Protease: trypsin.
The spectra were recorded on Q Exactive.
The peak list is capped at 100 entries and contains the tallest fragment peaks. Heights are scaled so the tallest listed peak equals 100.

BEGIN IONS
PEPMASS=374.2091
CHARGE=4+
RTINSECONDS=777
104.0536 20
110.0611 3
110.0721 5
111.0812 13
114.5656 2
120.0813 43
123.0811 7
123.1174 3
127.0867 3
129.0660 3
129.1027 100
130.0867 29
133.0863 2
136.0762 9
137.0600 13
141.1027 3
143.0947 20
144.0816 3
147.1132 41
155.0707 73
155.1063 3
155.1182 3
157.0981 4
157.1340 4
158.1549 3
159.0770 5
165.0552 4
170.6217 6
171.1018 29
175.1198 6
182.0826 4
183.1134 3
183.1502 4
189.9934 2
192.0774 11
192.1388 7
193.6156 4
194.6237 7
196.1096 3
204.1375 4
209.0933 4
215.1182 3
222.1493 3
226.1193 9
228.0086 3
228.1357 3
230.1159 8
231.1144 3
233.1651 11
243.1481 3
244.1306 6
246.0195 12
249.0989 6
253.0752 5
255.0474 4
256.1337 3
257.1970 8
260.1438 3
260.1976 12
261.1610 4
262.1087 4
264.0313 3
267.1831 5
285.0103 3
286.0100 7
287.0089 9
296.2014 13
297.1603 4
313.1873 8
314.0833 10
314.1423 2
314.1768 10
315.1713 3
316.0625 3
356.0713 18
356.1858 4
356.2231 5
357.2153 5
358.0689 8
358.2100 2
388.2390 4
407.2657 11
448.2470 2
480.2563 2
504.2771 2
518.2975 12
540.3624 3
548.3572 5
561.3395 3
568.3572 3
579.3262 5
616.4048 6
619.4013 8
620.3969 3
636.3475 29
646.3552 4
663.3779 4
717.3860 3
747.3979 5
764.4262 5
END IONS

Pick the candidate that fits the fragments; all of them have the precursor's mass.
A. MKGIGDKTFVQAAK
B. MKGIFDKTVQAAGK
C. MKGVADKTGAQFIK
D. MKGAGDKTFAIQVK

Option C. Looking at matched b and y ions, we get 6 for A, 3 for B, 10 for C and 3 for D.

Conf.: 99%
Fragment annotation: {"104.0536": "immonium M", "120.0813": "immonium F", "129.1027": "y1-H2O", "130.0867": "y1-NH3", "147.1132": "y1", "204.1375": "y3^2", "228.1357": "GVA internal", "230.1159": "TGA internal", "244.1306": "b7^3", "260.1438": "b2", "260.1976": "y2", "358.2100": "KTGA internal", "407.2657": "y3", "480.2563": "b10^2", "504.2771": "y9^2", "518.2975": "y4-NH3", "646.3552": "y6-NH3", "663.3779": "y6", "747.3979": "y7-NH3", "764.4262": "y7"}